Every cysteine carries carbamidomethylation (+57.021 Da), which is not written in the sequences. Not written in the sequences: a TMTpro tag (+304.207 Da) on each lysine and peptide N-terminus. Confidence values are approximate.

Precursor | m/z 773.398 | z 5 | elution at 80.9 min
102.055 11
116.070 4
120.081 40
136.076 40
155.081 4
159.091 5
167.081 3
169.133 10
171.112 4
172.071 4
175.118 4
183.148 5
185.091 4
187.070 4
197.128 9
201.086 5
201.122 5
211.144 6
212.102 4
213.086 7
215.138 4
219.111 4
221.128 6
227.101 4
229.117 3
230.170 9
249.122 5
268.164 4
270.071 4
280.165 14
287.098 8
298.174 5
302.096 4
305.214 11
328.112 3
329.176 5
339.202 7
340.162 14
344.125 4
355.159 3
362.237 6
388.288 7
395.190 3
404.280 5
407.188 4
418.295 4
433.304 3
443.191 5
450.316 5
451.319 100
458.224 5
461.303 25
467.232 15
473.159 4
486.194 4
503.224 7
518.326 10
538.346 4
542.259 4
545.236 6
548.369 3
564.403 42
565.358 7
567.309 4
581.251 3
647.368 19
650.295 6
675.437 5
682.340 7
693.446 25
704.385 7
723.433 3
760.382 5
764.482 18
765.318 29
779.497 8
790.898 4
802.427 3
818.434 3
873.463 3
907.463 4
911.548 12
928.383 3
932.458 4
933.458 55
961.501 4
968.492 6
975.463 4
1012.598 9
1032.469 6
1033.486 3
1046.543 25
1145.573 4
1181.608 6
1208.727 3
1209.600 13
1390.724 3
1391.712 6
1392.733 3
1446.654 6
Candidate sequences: {"GVGEGNDLYPGGQYFDPLGLADDPVTFAELK": "99%"}
PTMs: only the fixed ones | Chemical formula: C164[13C]14H266N36[15N]4O55 | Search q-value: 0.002 | Protein match: Chlorophyll a-b binding protein 3, chloroplastic (LHCB3, Q9S7M0) | Measured neutral mass: 3861.954 Da
Matched peaks: 451.319 = y(1) | 933.458 = b(7) | 564.403 = y(2) | 136.076 = immonium Y | 120.081 = immonium F | 1046.543 = b(8) | 693.446 = y(3) | 461.303 = b(2) | 647.368 = b(4) | 764.482 = y(4) | 340.162 = int PGGQ | 280.165 = int PVT-H2O | 1209.600 = b(9) | 911.548 = y(5) | 102.055 = immonium E | 305.214 = intact tag | 518.326 = b(3) | 169.133 = int PV-CO | 1012.598 = y(6) | 197.128 = int PV | 287.098 = int GND | 503.224 = int PGGQY | 704.385 = b(5) | 213.086 = int DP | 362.237 = b(1) | 221.128 = int TF-CO | 650.295 = int PGGQYF | 211.144 = int PL | 1181.608 = a(9) | 675.437 = y(3)-H2O | 298.174 = int PVT | 183.148 = int PL-CO | 201.122 = int VT | 201.086 = int AE | 249.122 = int TF | 187.070 = int GE | 302.096 = int ADD | 172.071 = int GN | 185.091 = int DP-CO | 567.309 = int PLGLAD | 171.112 = int LG | 155.081 = int PG | 219.111 = int FA | 268.164 = int PLG | 212.102 = int PGG | 433.304 = a(2) | 229.117 = int DL | 818.434 = b(6) | 328.112 = int DDP | 1208.727 = y(8)

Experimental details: The analysed material came from Arabidopsis thaliana. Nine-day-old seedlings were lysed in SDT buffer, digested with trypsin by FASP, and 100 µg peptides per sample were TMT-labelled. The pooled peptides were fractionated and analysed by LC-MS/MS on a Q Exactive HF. Conditions of this sample: material: seedlings; medium: MS solid medium. The protease here was trypsin. Spectra were recorded on Q Exactive HF using HCD fragmentation.